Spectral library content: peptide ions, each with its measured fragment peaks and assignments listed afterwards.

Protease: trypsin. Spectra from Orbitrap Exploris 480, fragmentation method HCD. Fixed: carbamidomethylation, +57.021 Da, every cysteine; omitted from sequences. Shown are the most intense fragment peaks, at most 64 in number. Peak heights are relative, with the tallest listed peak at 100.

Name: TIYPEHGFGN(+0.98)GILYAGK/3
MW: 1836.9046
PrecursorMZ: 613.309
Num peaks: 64
120.08 7 imm(F)
129.10 8 y1-H2O
130.07 2
130.09 3 y1-NH3
136.08 35 imm(Y)
142.12 4
143.12 5
147.11 6 y1
159.09 2
169.13 2
175.12 4
185.16 2
186.12 3 y2-H2O
187.14 100 a2
195.09 2 int HG
199.11 2
201.12 2
204.13 16 y2
215.14 16 b2
221.13 2
228.99 6
233.13 2 int YP-CO
249.16 2
261.12 3 int YP
267.11 3 int EH
272.17 5
275.17 14 y3
364.16 4 int PEH
438.23 9 y4
456.23 2
499.23 2
527.22 2 int YPEH
546.29 3
551.32 4 y5
604.31 2
617.81 10 y12(2+)
706.35 3
721.43 6 y7
730.86 7 y14(2+)
731.36 9 y14(2+) 13C
740.30 2
774.40 3
788.34 2
812.39 11 y15(2+)
825.54 2
893.47 5 y9
903.37 3
910.41 2
911.44 2
960.39 3
968.48 3
1023.50 3
1040.54 3 y10
1041.53 2
1070.55 2
1073.47 4
1074.48 3
1097.56 8 y11
1186.56 6
1187.54 4
1234.62 2 y12
1235.62 3 y12 13C
1350.64 2
1421.65 2
Reliability: very high